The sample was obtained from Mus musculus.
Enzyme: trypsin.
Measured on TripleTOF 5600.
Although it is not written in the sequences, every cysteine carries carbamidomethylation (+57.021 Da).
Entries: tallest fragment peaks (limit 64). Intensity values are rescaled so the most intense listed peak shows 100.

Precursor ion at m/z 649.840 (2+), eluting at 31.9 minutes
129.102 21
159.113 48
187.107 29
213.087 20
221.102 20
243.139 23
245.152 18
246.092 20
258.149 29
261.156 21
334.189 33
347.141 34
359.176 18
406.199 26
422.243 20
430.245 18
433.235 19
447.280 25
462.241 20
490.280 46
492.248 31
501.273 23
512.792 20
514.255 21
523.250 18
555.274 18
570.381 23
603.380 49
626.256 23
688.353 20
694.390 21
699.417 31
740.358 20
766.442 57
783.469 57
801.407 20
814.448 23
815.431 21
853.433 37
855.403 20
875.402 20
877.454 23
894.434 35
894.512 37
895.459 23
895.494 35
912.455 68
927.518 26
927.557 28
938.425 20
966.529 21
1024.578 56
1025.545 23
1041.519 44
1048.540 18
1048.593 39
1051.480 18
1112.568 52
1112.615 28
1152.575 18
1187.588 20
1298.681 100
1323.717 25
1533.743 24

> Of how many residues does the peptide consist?
11 residues in total.

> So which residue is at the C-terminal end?
K = lysine.

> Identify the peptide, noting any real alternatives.
SVAM[+15.9949]QYLELTK
Est. probability: 99%

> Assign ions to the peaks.
490.280 (y4), 603.380 (y5 +L), 766.442 (y6 +Y), 1041.519 (y8 +M[+15.9949]Q), 1112.568 (y9 +A), 187.107 (b2 +SV), 258.149 (b3 +A), 938.425 (b8), 1152.575 (b10 +LT), 129.102 (y1-H2O), 877.454 (y7-NH3), 159.113 (a2), 347.141 (internal-AM[+15.9949]Q), 406.199 (internal-YLE)

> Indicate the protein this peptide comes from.
von Willebrand factor A domain-containing protein 8 (Vwa8, Q8CC88), residues 117 to 127.